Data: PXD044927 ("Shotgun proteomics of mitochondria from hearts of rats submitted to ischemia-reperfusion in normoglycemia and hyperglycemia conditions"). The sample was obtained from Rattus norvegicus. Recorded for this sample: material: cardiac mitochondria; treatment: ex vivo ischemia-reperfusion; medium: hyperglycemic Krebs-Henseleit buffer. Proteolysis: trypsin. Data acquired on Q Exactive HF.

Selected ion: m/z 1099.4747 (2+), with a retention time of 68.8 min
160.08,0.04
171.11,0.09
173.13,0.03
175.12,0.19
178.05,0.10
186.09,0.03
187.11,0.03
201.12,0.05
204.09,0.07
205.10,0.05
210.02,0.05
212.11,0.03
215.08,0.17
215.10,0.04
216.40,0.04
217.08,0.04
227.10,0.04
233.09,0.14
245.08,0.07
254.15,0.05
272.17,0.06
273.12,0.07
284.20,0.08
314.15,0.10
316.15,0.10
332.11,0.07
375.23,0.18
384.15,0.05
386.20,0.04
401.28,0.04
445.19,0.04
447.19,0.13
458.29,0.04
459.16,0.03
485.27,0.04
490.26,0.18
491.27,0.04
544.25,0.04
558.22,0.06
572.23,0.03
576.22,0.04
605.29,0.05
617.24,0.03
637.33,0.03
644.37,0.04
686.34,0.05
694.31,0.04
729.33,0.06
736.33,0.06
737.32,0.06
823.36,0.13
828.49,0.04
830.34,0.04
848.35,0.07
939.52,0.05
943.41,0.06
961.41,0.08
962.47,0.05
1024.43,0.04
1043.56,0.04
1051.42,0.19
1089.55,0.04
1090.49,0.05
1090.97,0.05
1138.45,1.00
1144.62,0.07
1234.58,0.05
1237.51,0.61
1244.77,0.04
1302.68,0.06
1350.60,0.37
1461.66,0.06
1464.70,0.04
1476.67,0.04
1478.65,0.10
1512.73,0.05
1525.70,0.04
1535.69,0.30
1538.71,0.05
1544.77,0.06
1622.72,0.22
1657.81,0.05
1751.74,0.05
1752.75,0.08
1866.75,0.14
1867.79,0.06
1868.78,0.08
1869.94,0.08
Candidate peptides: {"MTVDESGQLVSC(+125.05)SMDDTVR": 0.99}
Calculated mass: 2196.9337 Da | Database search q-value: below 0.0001 | Source protein: WD repeat-containing protein 1 (Wdr1, Q5RKI0)
Peak assignments:
m/z 173.13: TV-CO internal
m/z 175.12: y1
m/z 186.09: GQ internal
m/z 187.11: VS internal
m/z 201.12: TV internal
m/z 205.10: a2
m/z 215.08: b2-H2O
m/z 215.10: VD internal
m/z 217.08: ES internal
m/z 233.09: b2
m/z 245.08: DE internal
m/z 273.12: SGQ internal
m/z 314.15: b3-H2O
m/z 316.15: TVD internal
m/z 332.11: DES internal
m/z 375.23: y3
m/z 386.20: SGQL internal
m/z 445.19: TVDE internal
m/z 447.19: b4
m/z 490.26: y4
m/z 558.22: b5-H2O
m/z 605.29: y5
m/z 736.33: y6
m/z 823.36: y7
m/z 830.34: b8-H2O
m/z 848.35: b8
m/z 1051.42: y8
m/z 1090.97: prec-NH3^2
m/z 1138.45: y9
m/z 1237.51: y10
m/z 1350.60: y11
m/z 1478.65: y12
m/z 1535.69: y13
m/z 1622.72: y14
m/z 1751.74: y15
m/z 1752.75: y15 13C